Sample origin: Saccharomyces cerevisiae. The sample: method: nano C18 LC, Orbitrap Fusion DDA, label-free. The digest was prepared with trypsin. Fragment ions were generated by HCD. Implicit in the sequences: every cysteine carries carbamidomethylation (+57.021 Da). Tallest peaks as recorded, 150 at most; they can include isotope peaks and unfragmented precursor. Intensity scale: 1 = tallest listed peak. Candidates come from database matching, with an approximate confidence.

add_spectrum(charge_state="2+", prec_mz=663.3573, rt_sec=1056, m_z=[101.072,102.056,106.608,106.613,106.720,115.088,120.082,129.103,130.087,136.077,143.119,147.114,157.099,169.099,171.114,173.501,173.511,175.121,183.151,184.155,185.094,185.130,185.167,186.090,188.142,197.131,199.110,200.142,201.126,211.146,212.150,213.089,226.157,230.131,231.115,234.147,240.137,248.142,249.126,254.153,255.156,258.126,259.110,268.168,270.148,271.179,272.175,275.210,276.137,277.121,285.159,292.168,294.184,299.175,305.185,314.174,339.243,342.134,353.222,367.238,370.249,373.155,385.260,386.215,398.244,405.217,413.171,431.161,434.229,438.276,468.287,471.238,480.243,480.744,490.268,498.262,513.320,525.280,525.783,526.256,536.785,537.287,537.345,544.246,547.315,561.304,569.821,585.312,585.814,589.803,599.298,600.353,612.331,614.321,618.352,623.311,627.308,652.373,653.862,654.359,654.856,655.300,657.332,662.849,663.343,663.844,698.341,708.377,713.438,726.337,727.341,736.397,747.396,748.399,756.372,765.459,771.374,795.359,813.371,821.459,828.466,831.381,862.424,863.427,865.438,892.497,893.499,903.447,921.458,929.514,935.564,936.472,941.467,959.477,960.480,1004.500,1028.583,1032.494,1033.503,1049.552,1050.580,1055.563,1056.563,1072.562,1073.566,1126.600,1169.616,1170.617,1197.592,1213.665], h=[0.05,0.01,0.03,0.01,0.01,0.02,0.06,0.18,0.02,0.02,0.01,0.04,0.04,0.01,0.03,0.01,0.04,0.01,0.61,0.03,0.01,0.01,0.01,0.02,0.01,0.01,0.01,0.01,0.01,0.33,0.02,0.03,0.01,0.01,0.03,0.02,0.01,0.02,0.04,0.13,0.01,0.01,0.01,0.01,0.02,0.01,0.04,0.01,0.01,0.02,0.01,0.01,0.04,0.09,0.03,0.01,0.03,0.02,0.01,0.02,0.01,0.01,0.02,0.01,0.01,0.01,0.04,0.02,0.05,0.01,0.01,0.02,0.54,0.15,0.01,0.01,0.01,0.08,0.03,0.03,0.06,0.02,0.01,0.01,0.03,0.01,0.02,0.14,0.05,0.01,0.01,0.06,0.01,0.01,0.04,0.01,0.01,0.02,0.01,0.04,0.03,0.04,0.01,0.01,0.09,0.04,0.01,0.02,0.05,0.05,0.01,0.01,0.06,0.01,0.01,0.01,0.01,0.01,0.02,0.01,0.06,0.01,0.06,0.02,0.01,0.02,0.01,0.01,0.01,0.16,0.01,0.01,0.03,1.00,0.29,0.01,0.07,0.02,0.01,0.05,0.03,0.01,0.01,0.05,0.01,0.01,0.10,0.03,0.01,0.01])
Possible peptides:
#1 GVPLPDEALEASK, 0.99
Mods: none | Formula: C58H96N14O21 | Monoisotopic mass: 1324.6874 Da | Mass error: +9.5 ppm | Explained intensity: 69% | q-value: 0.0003 | From protein: 3-isopropylmalate dehydrogenase (LEU2, P04173) | Position in protein: 55-67 | Peptide ends: one end was not made by the enzyme | Order taken from the database: G1-V2
Peak assignments: 102.06: immonium E, 129.10: a2, 130.09: y1-NH3, 147.11: y1, 157.10: b2, 183.15: int(PL-CO), 184.16: int(PL-CO)+i, 185.09: int(PD-CO), 185.13: int(AL), 197.13: int(VP), 211.15: int(PL), 212.15: int(PL)+i, 213.09: int(PD), 226.16: a3, 234.15: y2, 254.15: b3, 255.16: b3+i, 305.19: y3, 314.17: int(EAL), 339.24: a4, 342.13: int(PDE), 367.24: b4, 413.17: int(PDEA), 434.23: y4, 471.24: y9-H2O²⁺, 480.24: y9²⁺, 480.74: y9²⁺+i, 526.26: int(PDEAL), 536.79: y10²⁺, 537.29: y10²⁺+i, 547.32: y5, 561.30: b6-H2O, 585.31: y11²⁺, 585.81: y11²⁺+i, 618.35: y6, 623.31: int(PLPDEA), 654.36: prec-H2O²⁺, 654.86: prec-H2O²⁺+i, 655.30: int(PDEALE), 747.40: y7, 748.40: y7+i, 862.42: y8, 863.43: y8+i, 941.47: y9-H2O, 959.48: y9, 960.48: y9+i, 1072.56: y10, 1073.57: y10+i, 1169.62: y11, 1170.62: y11+i